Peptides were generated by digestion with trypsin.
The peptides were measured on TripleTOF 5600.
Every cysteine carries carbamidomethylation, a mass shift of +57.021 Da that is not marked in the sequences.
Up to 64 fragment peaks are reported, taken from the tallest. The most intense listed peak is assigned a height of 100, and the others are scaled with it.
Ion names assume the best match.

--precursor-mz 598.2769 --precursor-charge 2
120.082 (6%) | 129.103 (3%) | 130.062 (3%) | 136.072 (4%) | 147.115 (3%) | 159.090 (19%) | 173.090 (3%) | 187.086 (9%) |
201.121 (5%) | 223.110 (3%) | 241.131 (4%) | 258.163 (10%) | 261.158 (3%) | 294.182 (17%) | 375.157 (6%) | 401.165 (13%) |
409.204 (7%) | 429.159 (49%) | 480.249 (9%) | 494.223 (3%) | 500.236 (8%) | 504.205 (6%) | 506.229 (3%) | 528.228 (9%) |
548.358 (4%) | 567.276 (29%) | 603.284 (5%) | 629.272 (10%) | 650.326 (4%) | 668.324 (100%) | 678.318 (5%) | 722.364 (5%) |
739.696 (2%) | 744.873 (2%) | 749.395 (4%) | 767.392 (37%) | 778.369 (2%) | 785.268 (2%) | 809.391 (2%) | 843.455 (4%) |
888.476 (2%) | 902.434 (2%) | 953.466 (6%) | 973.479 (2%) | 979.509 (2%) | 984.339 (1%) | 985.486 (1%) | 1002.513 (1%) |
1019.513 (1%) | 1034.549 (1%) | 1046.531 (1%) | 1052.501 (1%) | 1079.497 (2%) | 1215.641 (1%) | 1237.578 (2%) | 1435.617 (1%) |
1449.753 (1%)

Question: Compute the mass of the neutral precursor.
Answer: Taking the proton mass 1.00728 off the m/z and then multiplying by 2 gives 1194.539 Da.

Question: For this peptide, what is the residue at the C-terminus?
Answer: Lysine, K.

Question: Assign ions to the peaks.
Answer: imm F (120.082), y1-H2O+ (129.103), y1+ (147.115), imm W (159.090), internal-VT (201.121), y2+ (294.182), a3+ (401.165), y3+ (409.204), b3+ (429.159), y4+ (480.249), a4+ (500.236), b4+ (528.228), y5+ (567.276), b5+ (629.272), y6+ (668.324), y7-H2O+ (749.395), y7+ (767.392), y8+ (953.466)

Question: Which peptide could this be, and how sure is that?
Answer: [-17.0265]-QMWVTSADFK (99%)

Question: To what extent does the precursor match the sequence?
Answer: From the calculated m/z, 598.2762, an error of +1.1 ppm follows.

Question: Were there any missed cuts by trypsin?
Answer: No, none.

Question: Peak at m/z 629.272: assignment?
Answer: At m/z 629.272 the ion is b5+, which denotes the first 5 residues (QMWVT), charge 1+.